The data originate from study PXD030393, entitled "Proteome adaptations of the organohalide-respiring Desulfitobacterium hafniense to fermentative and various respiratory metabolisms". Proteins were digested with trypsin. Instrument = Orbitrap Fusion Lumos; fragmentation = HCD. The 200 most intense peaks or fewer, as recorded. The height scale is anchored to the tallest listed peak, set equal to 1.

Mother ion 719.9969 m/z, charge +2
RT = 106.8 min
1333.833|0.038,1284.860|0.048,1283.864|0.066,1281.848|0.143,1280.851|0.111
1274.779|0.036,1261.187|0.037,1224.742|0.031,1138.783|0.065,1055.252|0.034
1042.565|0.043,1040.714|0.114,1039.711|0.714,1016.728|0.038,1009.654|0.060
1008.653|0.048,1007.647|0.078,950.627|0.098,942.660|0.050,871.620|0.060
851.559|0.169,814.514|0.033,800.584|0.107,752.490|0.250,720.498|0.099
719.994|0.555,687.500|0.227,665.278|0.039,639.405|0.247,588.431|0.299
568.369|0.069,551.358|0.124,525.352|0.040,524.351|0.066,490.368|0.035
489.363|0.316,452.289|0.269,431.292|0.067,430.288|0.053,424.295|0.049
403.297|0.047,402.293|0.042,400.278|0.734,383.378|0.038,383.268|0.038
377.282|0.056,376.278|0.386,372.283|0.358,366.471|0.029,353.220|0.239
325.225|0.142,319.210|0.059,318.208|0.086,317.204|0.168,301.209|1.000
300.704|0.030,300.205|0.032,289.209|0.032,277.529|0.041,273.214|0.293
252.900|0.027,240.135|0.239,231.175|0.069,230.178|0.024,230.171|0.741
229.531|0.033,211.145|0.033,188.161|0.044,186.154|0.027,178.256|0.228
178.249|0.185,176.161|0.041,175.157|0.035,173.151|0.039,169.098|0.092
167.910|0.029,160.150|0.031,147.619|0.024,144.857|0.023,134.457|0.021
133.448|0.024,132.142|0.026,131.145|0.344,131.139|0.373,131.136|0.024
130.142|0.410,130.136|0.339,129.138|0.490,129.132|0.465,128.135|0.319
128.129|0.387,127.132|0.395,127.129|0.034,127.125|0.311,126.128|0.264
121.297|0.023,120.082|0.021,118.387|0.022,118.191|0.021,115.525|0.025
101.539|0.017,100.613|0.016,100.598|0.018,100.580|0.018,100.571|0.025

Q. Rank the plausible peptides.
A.
#1 (+229.16)-AVPAALVVLK(+229.16) [near certain]

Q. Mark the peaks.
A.
* 126.128 = reporter ion
* 127.125 = reporter ion
* 127.129 = reporter ion
* 127.132 = reporter ion
* 128.129 = reporter ion
* 128.135 = reporter ion
* 129.132 = reporter ion
* 129.138 = reporter ion
* 130.136 = reporter ion
* 130.142 = reporter ion
* 131.136 = reporter ion
* 131.139 = reporter ion
* 131.145 = reporter ion
* 132.142 = reporter ion isotope
* 169.098 = internal-PA
* 230.171 = whole tag
* 231.175 = whole tag isotope
* 240.135 = internal-PAA
* 273.214 = a1
* 301.209 = b1
* 353.220 = internal-PAAL
* 372.283 = a2
* 376.278 = y1
* 377.282 = y1 isotope
* 383.268 = internal-ALVV
* 400.278 = b2
* 452.289 = internal-PAALV
* 489.363 = y2
* 490.368 = y2 isotope
* 551.358 = internal-PAALVV
* 568.369 = b4
* 588.431 = y3
* 639.405 = b5
* 687.500 = y4
* 719.994 = prec++
* 720.498 = prec++ isotope
* 752.490 = b6
* 800.584 = y5
* 851.559 = b7
* 871.620 = y6
* 942.660 = y7
* 950.627 = b8
* 1039.711 = y8
* 1040.714 = y8 isotope
* 1138.783 = y9

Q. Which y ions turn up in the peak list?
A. y1, y2, y3, y4, y5, y6, y7, y8 and y9.

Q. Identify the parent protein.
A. Chorismate synthase (aroC, B8FQ92), residues 336 to 345.

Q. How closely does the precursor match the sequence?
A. We calculate m/z 719.9917, so the error is +7.2 ppm.

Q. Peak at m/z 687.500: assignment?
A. m/z 687.500 represents y4, namely the last 4 residues (VVLK), charge 1+.